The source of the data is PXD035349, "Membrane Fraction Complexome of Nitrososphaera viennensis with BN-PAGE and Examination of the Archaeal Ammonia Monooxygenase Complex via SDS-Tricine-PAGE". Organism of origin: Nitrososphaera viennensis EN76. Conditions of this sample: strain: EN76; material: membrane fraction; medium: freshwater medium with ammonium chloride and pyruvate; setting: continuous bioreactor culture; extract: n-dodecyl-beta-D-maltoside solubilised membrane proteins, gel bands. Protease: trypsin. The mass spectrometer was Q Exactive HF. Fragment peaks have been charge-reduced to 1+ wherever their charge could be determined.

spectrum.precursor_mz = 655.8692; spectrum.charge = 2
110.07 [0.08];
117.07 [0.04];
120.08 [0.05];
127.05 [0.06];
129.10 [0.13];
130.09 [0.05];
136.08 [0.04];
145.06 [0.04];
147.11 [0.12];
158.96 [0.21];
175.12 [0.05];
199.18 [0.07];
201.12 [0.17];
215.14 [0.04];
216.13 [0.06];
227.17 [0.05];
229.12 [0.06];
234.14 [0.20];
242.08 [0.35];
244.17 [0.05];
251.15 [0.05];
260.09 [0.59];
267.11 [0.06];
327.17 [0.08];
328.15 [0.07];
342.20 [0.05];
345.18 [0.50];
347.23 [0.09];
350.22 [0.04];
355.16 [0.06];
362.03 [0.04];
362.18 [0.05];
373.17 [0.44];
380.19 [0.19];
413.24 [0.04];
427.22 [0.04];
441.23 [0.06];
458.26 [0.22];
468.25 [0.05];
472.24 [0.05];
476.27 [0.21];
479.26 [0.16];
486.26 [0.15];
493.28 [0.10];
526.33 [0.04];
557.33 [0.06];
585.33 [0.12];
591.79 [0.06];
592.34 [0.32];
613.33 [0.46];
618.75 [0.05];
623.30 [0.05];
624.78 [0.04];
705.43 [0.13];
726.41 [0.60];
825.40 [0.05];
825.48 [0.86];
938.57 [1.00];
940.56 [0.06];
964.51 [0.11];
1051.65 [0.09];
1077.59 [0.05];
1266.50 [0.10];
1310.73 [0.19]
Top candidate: GSDILVIHEISK
ID confidence: secure, 99%
Also possible: nothing close
PTMs: none
Monoisotopic mass: 1309.7242 Da
Matched intensity: 83%
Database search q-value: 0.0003
From protein: Uncharacterized protein (NVIE_025390, A0A060HJU1)
Protein positions: 67-78
Taxon: Nitrososphaera viennensis
Assignments:
mz,ion
110.07,imm. H
117.07,a2
127.05,b2-H2O
129.10,y1-H2O
130.09,y1-NH3
145.06,b2
147.11,y1
199.18,internal-IL-CO
201.12,internal-IS
216.13,y2-H2O
227.17,internal-IL
229.12,internal-DI
234.14,y2
242.08,b3-H2O
251.15,internal-IH
260.09,b3
267.11,internal-HE
342.20,internal-DIL
345.18,a4
347.23,y3
350.22,internal-VIH
355.16,b4-H2O
362.18,internal-IHE-H2O
373.17,b4
380.19,internal-IHE
413.24,y7^2
458.26,y4-H2O
468.25,b5-H2O
476.27,y4
479.26,internal-VIHE
486.26,b5
493.28,internal-IHEI
526.33,y9^2
557.33,a6
585.33,b6
613.33,y5
726.41,y6
825.48,y7
938.57,y8
964.51,b9
1051.65,y9
1077.59,b10
1310.73,prec